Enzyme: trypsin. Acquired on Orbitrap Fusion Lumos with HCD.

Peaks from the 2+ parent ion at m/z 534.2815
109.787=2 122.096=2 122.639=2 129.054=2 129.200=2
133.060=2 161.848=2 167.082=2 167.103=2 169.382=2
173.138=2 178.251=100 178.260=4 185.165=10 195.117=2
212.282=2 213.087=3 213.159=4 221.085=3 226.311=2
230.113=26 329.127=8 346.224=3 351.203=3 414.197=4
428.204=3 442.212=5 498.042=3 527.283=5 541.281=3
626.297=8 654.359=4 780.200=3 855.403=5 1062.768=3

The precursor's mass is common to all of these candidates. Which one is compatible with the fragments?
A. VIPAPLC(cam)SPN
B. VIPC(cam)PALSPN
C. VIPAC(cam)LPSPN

VIPAC(cam)LPSPN, option C.

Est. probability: 99%
Identified fragments: 133.060 y1 | 185.165 a2 | 213.087 y2-NH3 | 213.159 b2 | 230.113 y2 | 329.127 internal PAC(cam) | 414.197 y4 | 442.212 internal IPAC(cam) | 527.283 y5 | 541.281 b5 | 626.297 internal PAC(cam)LPS | 654.359 b6 | 855.403 y8